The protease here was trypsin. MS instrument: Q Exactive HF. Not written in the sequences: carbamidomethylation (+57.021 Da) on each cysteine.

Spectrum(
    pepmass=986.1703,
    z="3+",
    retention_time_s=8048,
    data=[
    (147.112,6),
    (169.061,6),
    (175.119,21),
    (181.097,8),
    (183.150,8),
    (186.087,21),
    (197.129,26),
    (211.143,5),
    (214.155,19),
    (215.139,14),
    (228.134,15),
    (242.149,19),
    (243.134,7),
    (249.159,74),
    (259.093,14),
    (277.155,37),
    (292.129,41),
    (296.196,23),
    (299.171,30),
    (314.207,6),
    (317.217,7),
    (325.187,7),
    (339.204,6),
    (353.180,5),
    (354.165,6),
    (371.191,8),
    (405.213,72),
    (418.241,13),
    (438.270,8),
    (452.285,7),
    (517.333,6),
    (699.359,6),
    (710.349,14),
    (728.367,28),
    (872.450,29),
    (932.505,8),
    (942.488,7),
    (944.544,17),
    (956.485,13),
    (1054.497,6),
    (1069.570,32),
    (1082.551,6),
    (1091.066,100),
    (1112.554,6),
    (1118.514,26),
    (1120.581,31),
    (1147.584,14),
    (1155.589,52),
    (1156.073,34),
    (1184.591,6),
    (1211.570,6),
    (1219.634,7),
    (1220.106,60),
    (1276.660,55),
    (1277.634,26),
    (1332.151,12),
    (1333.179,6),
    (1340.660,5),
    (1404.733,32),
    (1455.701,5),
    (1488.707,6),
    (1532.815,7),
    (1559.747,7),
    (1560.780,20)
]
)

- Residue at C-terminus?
  Arginine, symbol R.

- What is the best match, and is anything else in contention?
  {"LYQLEEPLSSILDRDDIFVYEVSGR": 0.99}

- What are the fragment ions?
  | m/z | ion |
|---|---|
| 175.119 | y1 |
| 183.150 | int. PL-CO |
| 211.143 | int. PL |
| 214.155 | int. QL-CO |
| 215.139 | int. LE-CO |
| 242.149 | int. QL |
| 243.134 | int. LE |
| 249.159 | a2 |
| 259.093 | int. EE |
| 277.155 | b2 |
| 292.129 | int. YQ |
| 296.196 | int. SIL-H2O |
| 314.207 | int. SIL |
| 353.180 | int. QLE-H2O |
| 371.191 | int. QLE |
| 405.213 | b3 |
| 418.241 | y4 |
| 710.349 | y6 |
| 728.367 | y12 2+ |
| 942.488 | y16 2+ |
| 956.485 | y8 |
| 1069.570 | y9 |
| 1082.551 | y19-NH3 2+ |
| 1091.066 | y19 2+ |
| 1155.589 | y20 2+ |
| 1184.591 | y10 |
| 1220.106 | y21 2+ |
| 1276.660 | y22 2+ |
| 1332.151 | y23-NH3 2+ |
| 1340.660 | y23 2+ |

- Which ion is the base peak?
  At m/z 1091.066 the ion is y19 2+, which denotes the last 19 residues (PLSSILDRDDIFVYEVSGR), charge 2+.

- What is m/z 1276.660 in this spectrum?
  m/z 1276.660 is due to y22 2+, that is, the last 22 residues (LEEPLSSILDRDDIFVYEVSGR), charge 2+.

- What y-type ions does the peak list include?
  y1, y4, y6, y8, y9, y10, y12, y16, y19, y20, y21, y22 and y23.